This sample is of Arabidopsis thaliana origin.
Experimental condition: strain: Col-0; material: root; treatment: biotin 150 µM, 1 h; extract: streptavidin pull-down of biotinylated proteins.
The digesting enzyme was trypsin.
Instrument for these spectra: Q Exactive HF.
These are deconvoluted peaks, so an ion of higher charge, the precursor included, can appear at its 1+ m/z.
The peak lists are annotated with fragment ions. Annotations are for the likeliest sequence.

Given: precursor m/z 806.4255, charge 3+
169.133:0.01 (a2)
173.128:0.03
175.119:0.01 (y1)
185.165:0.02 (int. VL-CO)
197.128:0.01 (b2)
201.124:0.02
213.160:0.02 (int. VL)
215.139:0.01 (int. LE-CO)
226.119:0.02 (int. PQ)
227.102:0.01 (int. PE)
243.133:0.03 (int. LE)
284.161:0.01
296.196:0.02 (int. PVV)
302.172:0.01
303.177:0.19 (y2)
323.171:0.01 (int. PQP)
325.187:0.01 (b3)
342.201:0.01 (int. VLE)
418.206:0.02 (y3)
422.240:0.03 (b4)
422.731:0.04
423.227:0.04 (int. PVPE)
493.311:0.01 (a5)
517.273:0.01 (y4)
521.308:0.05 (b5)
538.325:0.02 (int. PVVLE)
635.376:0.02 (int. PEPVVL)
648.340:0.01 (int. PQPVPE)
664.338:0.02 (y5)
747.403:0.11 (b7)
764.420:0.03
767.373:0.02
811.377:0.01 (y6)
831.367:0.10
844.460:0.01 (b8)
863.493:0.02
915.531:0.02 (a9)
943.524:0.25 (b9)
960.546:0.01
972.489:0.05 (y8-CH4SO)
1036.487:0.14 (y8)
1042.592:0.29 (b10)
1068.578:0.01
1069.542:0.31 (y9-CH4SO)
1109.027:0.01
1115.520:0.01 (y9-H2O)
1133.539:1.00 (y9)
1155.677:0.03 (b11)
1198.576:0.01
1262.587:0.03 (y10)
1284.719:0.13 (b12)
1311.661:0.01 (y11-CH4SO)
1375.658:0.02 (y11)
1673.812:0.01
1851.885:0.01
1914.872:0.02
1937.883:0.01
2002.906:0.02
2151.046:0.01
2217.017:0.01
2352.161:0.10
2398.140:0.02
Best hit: VPQPVPEPVVLEPPQM[Oxidation]FVDQR
Posterior probability: 0.99
Other possibilities: nothing close
Formula: C110H173N27O32S; Theoretical neutral mass: 2416.2461 Da; Error: +3.6 ppm; Backbone bonds with an ion: 17 of 20; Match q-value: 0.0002; Residues the ladder does not order: V1-P2, P6-E7, P14-Q15